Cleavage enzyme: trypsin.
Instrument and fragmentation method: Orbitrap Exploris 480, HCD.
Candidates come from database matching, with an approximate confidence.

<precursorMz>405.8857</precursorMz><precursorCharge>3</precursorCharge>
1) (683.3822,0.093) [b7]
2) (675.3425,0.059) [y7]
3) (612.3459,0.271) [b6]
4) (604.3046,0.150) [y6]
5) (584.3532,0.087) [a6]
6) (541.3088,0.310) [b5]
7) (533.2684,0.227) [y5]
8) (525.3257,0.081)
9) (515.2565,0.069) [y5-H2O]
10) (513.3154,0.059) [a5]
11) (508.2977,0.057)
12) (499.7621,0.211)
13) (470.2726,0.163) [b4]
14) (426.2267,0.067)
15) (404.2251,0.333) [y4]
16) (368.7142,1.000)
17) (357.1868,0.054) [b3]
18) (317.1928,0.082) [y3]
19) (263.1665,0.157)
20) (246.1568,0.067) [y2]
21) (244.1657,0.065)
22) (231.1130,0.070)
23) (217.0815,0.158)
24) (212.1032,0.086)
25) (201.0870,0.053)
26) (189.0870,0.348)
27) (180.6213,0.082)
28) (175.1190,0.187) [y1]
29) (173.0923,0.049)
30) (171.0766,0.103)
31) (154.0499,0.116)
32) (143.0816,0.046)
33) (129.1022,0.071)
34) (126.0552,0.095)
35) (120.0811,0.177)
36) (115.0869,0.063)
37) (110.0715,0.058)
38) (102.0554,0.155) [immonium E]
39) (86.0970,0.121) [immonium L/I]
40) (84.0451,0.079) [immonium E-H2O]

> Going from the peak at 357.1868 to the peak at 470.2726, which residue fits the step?
Observed 113.0858, residue mass 113.0841, matched to leucine or isoleucine (L/I).

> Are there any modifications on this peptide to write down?
No, there is none to report.

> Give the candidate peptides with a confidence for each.
#1 REALAAAESAAR (prob. 99%)

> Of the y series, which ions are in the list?
y1, y2, y3, y4, y5, y6 and y7.

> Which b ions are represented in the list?
b3, b4, b5, b6 and b7.

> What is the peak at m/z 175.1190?
m/z 175.1190 corresponds to y1, i.e. the last residue (R), charge 1+.